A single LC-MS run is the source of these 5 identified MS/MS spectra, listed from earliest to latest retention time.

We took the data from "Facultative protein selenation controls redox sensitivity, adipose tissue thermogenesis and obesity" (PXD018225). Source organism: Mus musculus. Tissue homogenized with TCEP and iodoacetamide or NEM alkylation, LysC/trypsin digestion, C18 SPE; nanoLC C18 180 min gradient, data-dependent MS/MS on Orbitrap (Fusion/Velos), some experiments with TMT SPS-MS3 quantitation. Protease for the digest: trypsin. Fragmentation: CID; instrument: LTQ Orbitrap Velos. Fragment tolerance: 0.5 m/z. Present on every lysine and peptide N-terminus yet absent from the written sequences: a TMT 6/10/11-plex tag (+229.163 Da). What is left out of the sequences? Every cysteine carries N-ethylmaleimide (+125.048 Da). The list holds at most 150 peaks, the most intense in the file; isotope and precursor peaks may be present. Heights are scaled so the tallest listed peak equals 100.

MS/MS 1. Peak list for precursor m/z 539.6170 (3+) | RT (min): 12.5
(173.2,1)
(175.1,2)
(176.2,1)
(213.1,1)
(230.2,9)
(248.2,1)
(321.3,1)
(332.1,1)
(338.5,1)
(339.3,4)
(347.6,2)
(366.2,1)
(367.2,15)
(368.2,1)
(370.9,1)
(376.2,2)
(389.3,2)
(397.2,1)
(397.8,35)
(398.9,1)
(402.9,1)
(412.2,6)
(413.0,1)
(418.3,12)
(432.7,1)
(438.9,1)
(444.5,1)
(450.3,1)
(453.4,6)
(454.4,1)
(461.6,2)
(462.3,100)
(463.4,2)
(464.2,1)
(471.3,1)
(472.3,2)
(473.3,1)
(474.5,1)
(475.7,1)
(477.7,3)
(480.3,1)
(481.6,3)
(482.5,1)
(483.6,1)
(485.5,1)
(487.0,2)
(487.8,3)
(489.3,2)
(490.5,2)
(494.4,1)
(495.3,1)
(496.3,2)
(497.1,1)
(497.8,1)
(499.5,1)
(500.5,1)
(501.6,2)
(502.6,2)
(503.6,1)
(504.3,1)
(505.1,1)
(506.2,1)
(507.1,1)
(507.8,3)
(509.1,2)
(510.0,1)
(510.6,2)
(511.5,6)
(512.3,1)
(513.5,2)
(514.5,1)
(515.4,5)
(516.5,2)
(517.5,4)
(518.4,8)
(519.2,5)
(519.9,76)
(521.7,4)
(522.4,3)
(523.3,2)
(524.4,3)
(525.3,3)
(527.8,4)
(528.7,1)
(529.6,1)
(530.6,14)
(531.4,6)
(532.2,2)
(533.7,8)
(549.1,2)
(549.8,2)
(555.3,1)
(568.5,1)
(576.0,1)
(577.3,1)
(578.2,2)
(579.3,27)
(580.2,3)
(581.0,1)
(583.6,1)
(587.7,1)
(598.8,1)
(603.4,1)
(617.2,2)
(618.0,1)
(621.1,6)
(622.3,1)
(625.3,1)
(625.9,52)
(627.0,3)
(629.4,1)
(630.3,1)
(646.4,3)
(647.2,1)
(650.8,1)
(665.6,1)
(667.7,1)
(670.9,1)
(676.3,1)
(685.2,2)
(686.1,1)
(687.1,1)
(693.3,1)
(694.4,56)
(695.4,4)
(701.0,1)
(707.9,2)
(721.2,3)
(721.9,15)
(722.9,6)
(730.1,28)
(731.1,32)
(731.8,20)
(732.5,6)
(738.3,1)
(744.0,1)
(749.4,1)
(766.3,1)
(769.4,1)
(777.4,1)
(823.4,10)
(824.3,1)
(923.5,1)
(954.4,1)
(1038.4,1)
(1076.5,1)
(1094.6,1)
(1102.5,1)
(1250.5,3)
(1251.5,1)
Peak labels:
397.8,y(4)^2
462.3,y(5)^2 +E
519.9,y(6)^2 +D
1250.5,y(8) +PD
625.9,y(8)^2
367.2,b(1) +H
579.3,b(3) +PD
694.4,b(4) +D
347.6,b(4)^2
823.4,b(5) +E
412.2,b(5)^2
477.7,b(6)^2 +M
721.9,b(8)^2 +MK
515.4,y(2)-NH3
646.4,y(3)-NH3
368.2,b(1) 13C
516.5,y(2)-NH3 13C
580.2,b(3) 13C
695.4,b(4) 13C
824.3,b(5) 13C
1251.5,y(8) 13C
Proposed peptides:
- HPDDEMMKR, probability 99%
Modified residues: only the fixed ones
Calculated monoisotopic mass: 1615.8216 Da
Cleavages seen: 6 of 8
Measured neutral mass: 1615.829 Da

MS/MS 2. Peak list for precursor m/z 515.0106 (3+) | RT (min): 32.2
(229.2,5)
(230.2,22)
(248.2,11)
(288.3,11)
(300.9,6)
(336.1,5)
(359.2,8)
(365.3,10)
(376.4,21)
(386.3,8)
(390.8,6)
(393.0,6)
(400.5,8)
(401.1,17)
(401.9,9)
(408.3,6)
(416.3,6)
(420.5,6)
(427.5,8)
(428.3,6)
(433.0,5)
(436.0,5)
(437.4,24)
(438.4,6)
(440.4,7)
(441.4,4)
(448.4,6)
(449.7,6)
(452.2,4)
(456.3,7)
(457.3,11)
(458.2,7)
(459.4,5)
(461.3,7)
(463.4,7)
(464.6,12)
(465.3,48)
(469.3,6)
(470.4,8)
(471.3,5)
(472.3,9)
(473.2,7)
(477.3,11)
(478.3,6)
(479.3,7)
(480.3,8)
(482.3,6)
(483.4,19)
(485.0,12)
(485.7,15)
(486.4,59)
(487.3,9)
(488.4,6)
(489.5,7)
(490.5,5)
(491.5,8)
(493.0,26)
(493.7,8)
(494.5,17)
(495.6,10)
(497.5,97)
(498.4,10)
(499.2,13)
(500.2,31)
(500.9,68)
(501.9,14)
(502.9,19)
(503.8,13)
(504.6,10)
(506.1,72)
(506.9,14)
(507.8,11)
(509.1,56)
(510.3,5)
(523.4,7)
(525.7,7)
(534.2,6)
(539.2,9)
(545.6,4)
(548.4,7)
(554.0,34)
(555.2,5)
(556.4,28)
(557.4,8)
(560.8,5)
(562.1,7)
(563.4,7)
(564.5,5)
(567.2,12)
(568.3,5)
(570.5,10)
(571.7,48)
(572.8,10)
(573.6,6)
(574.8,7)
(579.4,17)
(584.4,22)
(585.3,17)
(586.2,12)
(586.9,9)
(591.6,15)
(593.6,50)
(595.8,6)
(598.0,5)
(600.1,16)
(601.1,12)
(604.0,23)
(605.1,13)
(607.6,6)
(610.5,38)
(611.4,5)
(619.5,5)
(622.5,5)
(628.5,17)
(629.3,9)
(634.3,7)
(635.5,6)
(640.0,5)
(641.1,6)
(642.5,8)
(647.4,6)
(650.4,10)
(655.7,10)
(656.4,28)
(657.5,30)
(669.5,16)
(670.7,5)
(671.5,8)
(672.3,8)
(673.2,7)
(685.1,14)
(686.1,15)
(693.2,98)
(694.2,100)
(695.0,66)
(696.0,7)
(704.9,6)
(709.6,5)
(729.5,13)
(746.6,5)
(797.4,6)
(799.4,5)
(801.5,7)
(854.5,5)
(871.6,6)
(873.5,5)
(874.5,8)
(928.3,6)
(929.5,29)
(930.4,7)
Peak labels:
376.4,y(1) +K
746.6,y(4) +TLR
874.5,y(5) +Q
494.5,y(6)^2 +L
579.4,y(8)^2 +VA
386.3,b(2) +GV
556.4,b(4) +VA
669.5,b(5) +L
797.4,b(6) +Q
584.4,b(9)^2 +TLR
497.5,b(8)-H2O^2
457.3,a(3)
509.1,p-H2O^3
557.4,b(4) 13C
670.7,b(5) 13C
Proposed peptides:
- GVVALQTLRK, probability 90%
Modified residues: only the fixed ones
Calculated monoisotopic mass: 1542.0023 Da
Cleavages seen: 5 of 9
Measured neutral mass: 1542.010 Da

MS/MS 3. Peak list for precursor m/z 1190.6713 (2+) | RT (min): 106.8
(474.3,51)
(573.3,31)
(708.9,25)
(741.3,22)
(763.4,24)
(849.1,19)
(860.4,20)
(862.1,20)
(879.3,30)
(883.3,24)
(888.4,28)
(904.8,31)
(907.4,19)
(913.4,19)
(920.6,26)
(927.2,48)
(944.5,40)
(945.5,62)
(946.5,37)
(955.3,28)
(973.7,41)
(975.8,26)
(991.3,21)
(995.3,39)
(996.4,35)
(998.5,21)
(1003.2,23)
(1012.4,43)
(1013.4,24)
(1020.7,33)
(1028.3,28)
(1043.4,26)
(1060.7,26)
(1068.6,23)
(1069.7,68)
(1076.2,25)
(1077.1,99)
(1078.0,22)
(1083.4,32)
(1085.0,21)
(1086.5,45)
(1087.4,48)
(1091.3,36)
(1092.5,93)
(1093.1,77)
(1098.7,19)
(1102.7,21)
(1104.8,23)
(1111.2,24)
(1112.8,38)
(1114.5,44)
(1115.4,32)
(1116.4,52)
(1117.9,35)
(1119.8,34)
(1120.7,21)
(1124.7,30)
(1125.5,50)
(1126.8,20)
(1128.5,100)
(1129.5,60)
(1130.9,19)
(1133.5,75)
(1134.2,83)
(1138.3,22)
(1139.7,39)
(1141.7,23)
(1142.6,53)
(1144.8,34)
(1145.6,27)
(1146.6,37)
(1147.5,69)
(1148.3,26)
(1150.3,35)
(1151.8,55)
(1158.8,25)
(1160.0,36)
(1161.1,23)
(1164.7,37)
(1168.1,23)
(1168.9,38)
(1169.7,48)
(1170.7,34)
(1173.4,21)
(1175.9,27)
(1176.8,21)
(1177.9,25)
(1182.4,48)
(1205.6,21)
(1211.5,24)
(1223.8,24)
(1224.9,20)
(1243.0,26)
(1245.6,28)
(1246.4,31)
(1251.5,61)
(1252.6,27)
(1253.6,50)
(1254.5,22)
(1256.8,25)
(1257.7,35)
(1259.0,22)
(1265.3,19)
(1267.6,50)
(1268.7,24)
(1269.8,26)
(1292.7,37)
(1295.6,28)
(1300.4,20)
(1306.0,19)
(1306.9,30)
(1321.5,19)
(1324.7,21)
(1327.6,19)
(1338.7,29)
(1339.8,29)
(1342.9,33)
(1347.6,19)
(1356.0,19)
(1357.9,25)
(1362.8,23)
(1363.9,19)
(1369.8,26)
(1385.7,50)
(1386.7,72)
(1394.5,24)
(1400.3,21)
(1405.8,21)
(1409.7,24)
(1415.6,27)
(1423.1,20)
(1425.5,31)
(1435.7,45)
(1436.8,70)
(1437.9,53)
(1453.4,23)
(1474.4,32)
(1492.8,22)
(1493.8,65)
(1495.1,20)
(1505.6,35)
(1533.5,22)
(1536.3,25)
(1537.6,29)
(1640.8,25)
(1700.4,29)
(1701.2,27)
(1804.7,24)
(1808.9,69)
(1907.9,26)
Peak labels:
944.5,y(6)
1128.5,y(8) +PS
1338.7,y(10) +PL
1435.7,y(11) +P
1492.8,y(12) +G
904.8,y(15)^2 +PAF
474.3,b(2) +ED
573.3,b(3) +V
741.3,b(5) +PA
888.4,b(6) +F
945.5,b(7) +G
1139.7,b(9) +PP
1436.8,b(12) +LPS
1223.8,y(9)-H2O
860.4,a(6)
946.5,b(7) 13C
1129.5,y(8) 13C
1224.9,y(9)-H2O 13C
1339.8,y(10) 13C
1437.9,b(12) 13C
Proposed peptides:
- EDVPAFGPPLPSPPVFQK, probability 90%
Modified residues: only the fixed ones
Calculated monoisotopic mass: 2379.3244 Da
Cleavages seen: 9 of 17
Measured neutral mass: 2379.328 Da

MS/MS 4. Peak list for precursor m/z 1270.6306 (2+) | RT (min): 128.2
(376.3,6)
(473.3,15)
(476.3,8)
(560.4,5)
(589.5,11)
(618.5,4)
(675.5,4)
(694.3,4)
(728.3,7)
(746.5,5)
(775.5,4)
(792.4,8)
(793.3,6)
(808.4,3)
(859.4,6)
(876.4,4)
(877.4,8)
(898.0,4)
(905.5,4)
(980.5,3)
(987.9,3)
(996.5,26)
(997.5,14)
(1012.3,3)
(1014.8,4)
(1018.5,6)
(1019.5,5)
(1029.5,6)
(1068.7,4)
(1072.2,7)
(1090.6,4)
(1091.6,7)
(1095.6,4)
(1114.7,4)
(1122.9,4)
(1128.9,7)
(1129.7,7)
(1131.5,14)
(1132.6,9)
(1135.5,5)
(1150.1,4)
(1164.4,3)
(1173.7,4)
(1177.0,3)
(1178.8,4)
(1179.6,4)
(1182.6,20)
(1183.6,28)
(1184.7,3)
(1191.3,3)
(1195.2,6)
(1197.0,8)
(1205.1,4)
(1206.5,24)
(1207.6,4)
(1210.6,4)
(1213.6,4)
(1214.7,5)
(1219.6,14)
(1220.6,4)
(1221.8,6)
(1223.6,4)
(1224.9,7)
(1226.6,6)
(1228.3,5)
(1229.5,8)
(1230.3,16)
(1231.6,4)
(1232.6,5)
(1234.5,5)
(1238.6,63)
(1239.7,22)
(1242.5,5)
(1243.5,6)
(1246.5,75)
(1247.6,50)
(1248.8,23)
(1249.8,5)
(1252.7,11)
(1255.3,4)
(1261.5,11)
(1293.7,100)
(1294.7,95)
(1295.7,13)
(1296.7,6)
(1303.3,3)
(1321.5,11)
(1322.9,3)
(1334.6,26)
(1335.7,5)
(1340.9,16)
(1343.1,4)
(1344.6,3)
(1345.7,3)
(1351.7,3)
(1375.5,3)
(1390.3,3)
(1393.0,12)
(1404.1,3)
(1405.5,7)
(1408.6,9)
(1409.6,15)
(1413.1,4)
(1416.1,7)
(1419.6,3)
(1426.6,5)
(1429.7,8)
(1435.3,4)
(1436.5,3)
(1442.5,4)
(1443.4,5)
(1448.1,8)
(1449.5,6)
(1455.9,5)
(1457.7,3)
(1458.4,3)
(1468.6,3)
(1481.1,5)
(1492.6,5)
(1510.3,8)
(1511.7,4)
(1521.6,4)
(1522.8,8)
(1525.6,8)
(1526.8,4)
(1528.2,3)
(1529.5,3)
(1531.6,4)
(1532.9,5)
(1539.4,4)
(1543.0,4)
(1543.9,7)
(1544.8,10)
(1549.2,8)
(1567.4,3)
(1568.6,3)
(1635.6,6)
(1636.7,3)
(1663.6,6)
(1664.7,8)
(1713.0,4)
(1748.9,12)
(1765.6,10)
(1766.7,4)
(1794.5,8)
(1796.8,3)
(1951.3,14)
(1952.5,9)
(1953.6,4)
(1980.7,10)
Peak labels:
376.3,y(1) +K
473.3,y(2) +P
560.4,y(3) +S
746.5,y(4) +W
877.4,y(5) +M
1135.5,y(8) +SGN
1206.5,y(9) +A
1321.5,y(10) +D
1664.7,y(12) +CD
1765.6,y(13) +T
476.3,b(2) +VF
589.5,b(3) +I
775.5,b(4) +W
876.4,b(5) +T
1219.6,b(7) +CD
1334.6,b(8) +D
1405.5,b(9) +A
1492.6,b(10) +S
1663.6,b(12) +GN
1794.5,b(13) +M
1980.7,b(14) +W
728.3,y(4)-H2O
1419.6,y(11)-NH3
1531.6,b(11)-H2O
1261.5,p-H2O^2
1207.6,y(9) 13C
1220.6,b(7) 13C
1335.7,b(8) 13C
1766.7,y(13) 13C
Proposed peptides:
- VFIWTCDDASGNMWSPK, probability 99%
Modified residues: only the fixed ones
Calculated monoisotopic mass: 2539.2281 Da
Cleavages seen: 13 of 16
Measured neutral mass: 2539.247 Da

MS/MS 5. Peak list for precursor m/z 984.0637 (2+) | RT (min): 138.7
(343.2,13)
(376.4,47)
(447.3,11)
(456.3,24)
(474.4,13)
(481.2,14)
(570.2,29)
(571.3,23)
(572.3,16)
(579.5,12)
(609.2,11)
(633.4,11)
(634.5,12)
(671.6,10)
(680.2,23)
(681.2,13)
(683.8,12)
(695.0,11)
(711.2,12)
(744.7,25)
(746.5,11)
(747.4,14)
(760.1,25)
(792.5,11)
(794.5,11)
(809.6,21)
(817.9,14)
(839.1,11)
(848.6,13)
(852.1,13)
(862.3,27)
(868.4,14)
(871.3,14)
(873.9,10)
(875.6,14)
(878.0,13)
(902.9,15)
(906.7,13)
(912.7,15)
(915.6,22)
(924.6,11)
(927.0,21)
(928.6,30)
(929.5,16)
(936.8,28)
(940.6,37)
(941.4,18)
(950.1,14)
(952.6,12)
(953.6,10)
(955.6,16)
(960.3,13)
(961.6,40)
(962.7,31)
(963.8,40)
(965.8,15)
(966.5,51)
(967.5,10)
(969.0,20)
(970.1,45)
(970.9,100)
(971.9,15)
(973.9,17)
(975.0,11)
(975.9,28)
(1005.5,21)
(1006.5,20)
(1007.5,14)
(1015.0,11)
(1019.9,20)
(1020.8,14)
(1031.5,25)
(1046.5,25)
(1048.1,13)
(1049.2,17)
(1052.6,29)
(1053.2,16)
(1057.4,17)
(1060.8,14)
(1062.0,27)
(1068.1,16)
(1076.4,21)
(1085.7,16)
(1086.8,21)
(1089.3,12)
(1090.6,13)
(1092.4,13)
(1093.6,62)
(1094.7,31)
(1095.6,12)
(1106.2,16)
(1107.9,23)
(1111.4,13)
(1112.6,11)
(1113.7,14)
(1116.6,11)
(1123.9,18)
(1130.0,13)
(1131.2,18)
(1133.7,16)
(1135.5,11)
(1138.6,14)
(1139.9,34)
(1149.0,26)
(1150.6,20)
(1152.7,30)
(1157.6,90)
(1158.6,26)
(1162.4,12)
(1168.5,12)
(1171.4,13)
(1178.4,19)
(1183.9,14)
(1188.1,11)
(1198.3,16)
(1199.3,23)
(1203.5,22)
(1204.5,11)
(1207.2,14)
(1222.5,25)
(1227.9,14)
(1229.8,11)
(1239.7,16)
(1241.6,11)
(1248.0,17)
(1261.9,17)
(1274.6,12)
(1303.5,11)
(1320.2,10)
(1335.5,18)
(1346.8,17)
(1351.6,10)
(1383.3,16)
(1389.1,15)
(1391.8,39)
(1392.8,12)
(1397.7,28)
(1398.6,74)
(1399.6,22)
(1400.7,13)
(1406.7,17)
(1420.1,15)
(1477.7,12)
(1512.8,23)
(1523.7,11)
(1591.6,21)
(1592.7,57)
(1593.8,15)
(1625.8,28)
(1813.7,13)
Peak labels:
376.4,y(1) +K
633.4,y(4) +AAD
746.5,y(5) +I
875.6,y(6) +E
1397.7,y(10)
343.2,b(1) +I
456.3,b(2) +L
961.6,b(6)
962.7,b(6) 13C
Proposed peptides:
- ILNPFFMEIAADK, probability 85%
Modified residues: only the fixed ones
Calculated monoisotopic mass: 1966.1004 Da
Cleavages seen: 8 of 12
Measured neutral mass: 1966.113 Da